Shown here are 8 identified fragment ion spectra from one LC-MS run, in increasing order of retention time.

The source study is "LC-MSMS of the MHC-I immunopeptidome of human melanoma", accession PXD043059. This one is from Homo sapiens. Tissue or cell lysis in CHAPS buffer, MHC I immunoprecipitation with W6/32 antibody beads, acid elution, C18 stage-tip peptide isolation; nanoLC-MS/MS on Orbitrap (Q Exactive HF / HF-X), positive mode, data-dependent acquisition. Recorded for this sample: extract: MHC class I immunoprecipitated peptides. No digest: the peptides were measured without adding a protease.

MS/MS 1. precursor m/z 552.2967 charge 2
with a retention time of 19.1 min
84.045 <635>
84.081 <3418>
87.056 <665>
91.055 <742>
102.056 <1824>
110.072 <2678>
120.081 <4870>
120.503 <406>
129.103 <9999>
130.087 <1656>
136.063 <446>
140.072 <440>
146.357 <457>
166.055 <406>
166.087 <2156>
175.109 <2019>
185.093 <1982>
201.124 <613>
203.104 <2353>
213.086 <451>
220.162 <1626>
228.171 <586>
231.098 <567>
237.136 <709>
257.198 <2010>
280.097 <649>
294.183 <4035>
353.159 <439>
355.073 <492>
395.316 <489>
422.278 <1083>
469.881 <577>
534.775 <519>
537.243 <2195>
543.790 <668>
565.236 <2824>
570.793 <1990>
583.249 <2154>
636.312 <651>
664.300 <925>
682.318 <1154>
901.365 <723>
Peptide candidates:
* ETNTHVKKF (0.99)
Modifications: none; Precursor mass error: +1.6 ppm; Intensity explained: 55%; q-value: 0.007
Peaks accounted for:
- imm. E-H2O, 84.045
- imm. K-NH3, 84.081
- imm. N, 87.056
- a1, 102.056
- imm. H, 110.072
- imm. F, 120.081
- y1, 166.087
- a2, 203.104
- b2-H2O, 213.086
- int(VK), 228.171
- b2, 231.098
- int(HV), 237.136
- int(KK), 257.198
- y2, 294.183
- int(NTH), 353.159
- y3, 422.278
- precursor-NH3(2+), 543.790
- b5-H2O, 565.236
- b5, 583.249
- b6-H2O, 664.300
- b6, 682.318

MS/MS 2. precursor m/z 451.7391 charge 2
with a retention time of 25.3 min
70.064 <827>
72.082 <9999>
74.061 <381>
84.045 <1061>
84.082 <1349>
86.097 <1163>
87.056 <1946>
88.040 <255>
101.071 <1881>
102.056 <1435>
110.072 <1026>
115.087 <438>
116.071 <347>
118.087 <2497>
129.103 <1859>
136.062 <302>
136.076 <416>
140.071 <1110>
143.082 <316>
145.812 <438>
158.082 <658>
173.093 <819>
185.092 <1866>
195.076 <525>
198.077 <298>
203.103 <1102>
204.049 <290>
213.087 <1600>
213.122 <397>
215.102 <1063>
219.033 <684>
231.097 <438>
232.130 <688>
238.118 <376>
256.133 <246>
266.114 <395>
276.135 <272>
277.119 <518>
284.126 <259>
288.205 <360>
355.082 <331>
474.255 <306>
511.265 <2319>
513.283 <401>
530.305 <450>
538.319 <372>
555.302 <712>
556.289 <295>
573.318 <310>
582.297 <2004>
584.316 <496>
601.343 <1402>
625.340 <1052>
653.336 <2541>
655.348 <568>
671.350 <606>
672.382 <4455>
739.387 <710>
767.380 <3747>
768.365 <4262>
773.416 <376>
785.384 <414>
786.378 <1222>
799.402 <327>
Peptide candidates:
* ETAARAANV (0.99)
Modifications: none; Precursor mass error: +2.1 ppm; Intensity explained: 68%; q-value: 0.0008
Peaks accounted for:
- imm. V, 72.082
- imm. T, 74.061
- imm. E-H2O, 84.045
- imm. N, 87.056
- a1, 102.056
- int(AA-CO), 115.087
- y1, 118.087
- int(AA), 143.082
- int(TA), 173.093
- a2, 203.103
- b2-H2O, 213.087
- y2-NH3, 215.102
- b2, 231.097
- y2, 232.130
- b5-H2O(2+), 256.133
- b3-H2O, 284.126
- b5-H2O, 511.265
- y5-NH3, 513.283
- y5, 530.305
- b6-H2O, 582.297
- y6-NH3, 584.316
- y6, 601.343
- b7-H2O, 653.336
- y7-NH3, 655.348
- b7, 671.350
- y7, 672.382
- b8-H2O, 767.380
- b8-NH3, 768.365
- y8, 773.416
- b8, 785.384

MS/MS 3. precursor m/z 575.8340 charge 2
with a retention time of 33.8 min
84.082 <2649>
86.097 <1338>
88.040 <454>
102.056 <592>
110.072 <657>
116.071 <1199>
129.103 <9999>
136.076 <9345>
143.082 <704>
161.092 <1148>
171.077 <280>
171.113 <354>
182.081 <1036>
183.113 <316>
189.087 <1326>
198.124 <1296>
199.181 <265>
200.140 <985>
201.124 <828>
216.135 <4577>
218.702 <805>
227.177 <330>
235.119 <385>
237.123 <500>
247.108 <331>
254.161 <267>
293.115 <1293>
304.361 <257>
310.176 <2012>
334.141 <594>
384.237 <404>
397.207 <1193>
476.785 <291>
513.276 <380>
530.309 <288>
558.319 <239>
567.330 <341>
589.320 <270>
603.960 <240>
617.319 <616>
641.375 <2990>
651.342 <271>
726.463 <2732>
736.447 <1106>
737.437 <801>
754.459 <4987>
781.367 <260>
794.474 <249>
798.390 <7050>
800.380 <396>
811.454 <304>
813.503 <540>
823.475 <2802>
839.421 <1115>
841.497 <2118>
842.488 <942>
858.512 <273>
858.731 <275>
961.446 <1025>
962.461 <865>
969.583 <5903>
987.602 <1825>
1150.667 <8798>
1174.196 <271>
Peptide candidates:
* NLREKISKY (0.99)
Modifications: none; Precursor mass error: +2.5 ppm; Intensity explained: 45%; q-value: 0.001
Peaks accounted for:
- imm. K-NH3, 84.082
- imm. L/I, 86.097
- imm. E, 102.056
- imm. Y, 136.076
- y1, 182.081
- a2, 200.140
- y2, 310.176
- b3, 384.237
- y3, 397.207
- b8-NH3(2+), 476.785
- b4, 513.276
- precursor-NH3(2+), 567.330
- b5, 641.375
- a6, 726.463
- b6-H2O, 736.447
- b6-NH3, 737.437
- b6, 754.459
- b7-H2O, 823.475
- b7, 841.497
- b8, 969.583

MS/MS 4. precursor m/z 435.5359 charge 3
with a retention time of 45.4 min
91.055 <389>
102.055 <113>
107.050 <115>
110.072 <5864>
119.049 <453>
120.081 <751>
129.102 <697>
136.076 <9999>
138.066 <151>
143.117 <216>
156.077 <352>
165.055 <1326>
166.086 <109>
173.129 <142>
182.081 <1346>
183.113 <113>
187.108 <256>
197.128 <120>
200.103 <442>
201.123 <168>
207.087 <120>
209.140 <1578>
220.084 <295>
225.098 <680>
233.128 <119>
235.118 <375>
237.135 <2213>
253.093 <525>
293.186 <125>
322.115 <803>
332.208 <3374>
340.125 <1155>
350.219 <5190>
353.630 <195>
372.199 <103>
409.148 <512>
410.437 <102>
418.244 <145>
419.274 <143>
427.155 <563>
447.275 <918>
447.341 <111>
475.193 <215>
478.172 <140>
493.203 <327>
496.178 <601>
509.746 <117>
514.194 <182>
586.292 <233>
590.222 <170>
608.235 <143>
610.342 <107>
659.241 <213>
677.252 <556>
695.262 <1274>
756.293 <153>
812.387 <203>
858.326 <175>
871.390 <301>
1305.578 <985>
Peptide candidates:
* HVIPYSDHSSY (0.99)
Modifications: none; Precursor mass error: +2.0 ppm; Intensity explained: 78%; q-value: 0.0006
Peaks accounted for:
- imm. H, 110.072
- imm. Y, 136.076
- y1, 182.081
- int(HS-H2O), 207.087
- a2, 209.140
- int(HS), 225.098
- b2, 237.135
- int(DH), 253.093
- int(SDH-H2O), 322.115
- b3-H2O, 332.208
- int(SDH), 340.125
- b3, 350.219
- a4, 419.274
- int(SDHS), 427.155
- b4, 447.275
- y4-H2O, 475.193
- y4, 493.203
- b9-H2O(2+), 509.746
- y5-H2O, 590.222
- y5, 608.235
- b5, 610.342
- y6-H2O, 677.252
- y6, 695.262
- b7, 812.387
- y7, 858.326

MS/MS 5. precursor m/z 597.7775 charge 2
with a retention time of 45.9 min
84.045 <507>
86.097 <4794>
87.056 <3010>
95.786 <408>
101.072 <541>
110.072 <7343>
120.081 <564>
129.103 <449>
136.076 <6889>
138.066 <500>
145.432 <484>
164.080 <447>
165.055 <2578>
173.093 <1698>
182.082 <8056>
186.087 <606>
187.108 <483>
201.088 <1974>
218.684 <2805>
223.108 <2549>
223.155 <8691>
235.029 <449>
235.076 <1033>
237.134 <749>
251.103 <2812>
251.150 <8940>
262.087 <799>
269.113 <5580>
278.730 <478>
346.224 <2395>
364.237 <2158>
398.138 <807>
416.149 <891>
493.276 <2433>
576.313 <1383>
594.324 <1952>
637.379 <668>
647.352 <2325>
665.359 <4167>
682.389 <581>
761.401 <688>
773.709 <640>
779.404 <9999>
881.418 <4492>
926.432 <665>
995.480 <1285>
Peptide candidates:
* HIIETANM(ox)SY (0.99)
Modifications: oxidation on M8; Precursor mass error: +1.5 ppm; Intensity explained: 80%; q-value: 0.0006
Peaks accounted for:
- imm. E-H2O, 84.045
- imm. L/I, 86.097
- imm. N, 87.056
- imm. H, 110.072
- imm. Y, 136.076
- int(TA), 173.093
- y1, 182.082
- int(AN), 186.087
- a2, 223.155
- int(M(ox)S), 235.076
- y2-H2O, 251.103
- b2, 251.150
- int(NM(ox)), 262.087
- y2, 269.113
- b3-H2O, 346.224
- b3, 364.237
- y3-H2O, 398.138
- y3, 416.149
- b4, 493.276
- b5-H2O, 576.313
- b5, 594.324
- b6-H2O, 647.352
- b6, 665.359
- b7-H2O, 761.401
- b7, 779.404
- b8, 926.432

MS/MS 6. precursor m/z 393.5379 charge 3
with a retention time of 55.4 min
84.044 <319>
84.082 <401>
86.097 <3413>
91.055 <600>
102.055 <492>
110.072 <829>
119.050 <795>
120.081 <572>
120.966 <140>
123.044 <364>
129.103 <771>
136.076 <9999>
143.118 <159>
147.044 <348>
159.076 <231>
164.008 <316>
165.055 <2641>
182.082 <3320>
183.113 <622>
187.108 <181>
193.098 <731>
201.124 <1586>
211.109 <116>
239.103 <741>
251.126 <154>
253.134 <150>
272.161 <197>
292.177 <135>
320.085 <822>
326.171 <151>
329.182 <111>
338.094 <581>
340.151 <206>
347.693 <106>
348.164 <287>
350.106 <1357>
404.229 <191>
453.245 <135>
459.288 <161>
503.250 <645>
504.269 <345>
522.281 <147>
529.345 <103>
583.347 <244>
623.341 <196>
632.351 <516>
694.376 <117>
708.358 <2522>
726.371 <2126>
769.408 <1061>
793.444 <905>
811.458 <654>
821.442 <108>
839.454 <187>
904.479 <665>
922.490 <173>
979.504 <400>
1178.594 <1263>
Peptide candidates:
* EVHRFGITGY (0.99)
Modifications: none; Precursor mass error: +3.3 ppm; Intensity explained: 65%; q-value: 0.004
Peaks accounted for:
- imm. E-H2O, 84.044
- imm. L/I, 86.097
- a1, 102.055
- imm. H, 110.072
- imm. F, 120.081
- imm. Y, 136.076
- int(TG), 159.076
- y1, 182.082
- a2, 201.124
- b2-H2O, 211.109
- y2, 239.103
- int(GIT), 272.161
- b5-H2O(2+), 326.171
- int(GITG), 329.182
- y3, 340.151
- b3-H2O, 348.164
- b4-H2O, 504.269
- b4, 522.281
- b6-H2O, 708.358
- b6, 726.371
- a7, 811.458
- b7-H2O, 821.442
- b7, 839.454
- b8-H2O, 922.490
- b9-H2O, 979.504
- precursor, 1178.594

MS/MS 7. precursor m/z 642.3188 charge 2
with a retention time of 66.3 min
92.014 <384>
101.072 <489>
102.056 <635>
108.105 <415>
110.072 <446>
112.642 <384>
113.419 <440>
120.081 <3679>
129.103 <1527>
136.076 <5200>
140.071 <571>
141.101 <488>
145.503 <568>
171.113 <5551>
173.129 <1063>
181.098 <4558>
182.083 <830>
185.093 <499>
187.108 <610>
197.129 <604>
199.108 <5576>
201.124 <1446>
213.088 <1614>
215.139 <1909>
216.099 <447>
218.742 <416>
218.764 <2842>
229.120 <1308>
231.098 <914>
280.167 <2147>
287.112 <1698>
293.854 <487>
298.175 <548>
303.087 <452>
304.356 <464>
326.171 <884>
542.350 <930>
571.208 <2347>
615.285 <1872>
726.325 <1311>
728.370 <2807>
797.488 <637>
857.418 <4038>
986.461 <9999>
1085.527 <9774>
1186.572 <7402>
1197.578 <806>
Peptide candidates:
* PTVEELYRNY (0.99)
Modifications: none; Precursor mass error: +2.9 ppm; Intensity explained: 69%; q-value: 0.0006
Peaks accounted for:
- imm. E, 102.056
- imm. Y, 136.076
- a2, 171.113
- int(TV-CO), 173.129
- b2-H2O, 181.098
- y1, 182.083
- b2, 199.108
- int(TV), 201.124
- int(VE), 229.120
- b3-H2O, 280.167
- b3, 298.175
- y4, 615.285
- y5, 728.370
- y6, 857.418
- y7, 986.461
- y8, 1085.527
- y9, 1186.572

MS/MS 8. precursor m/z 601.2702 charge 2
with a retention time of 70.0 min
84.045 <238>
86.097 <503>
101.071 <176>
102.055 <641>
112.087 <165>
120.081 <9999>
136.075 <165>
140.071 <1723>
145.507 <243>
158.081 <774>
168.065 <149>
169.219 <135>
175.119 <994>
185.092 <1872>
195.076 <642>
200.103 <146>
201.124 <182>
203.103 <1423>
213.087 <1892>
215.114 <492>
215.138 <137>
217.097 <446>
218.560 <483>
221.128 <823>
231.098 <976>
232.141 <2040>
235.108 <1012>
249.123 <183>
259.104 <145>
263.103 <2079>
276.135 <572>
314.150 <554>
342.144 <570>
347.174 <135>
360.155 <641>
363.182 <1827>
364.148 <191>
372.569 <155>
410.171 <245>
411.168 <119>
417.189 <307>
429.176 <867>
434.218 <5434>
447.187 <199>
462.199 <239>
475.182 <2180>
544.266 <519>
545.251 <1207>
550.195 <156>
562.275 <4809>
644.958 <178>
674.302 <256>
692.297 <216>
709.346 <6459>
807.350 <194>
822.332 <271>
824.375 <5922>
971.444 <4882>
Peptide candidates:
* ETFDFQAMGR (0.99)
Modifications: none; Precursor mass error: +2.1 ppm; Intensity explained: 84%; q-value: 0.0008
Peaks accounted for:
- imm. E-H2O, 84.045
- imm. Q, 101.071
- a1, 102.055
- imm. R-NH3, 112.087
- imm. F, 120.081
- y1, 175.119
- int(QA), 200.103
- a2, 203.103
- b2-H2O, 213.087
- y2-NH3, 215.114
- int(TF-CO), 221.128
- b2, 231.098
- y2, 232.141
- int(FD-CO), 235.108
- int(TF), 249.123
- int(FD), 263.103
- int(FQ), 276.135
- int(FQA), 347.174
- b3-H2O, 360.155
- y3, 363.182
- int(TFD), 364.148
- int(FDF), 410.171
- y4-NH3, 417.189
- y4, 434.218
- int(DFQA), 462.199
- b4-H2O, 475.182
- y5-NH3, 545.251
- y5, 562.275
- y6, 709.346
- y7-NH3, 807.350
- b7-NH3, 822.332
- y7, 824.375
- y8, 971.444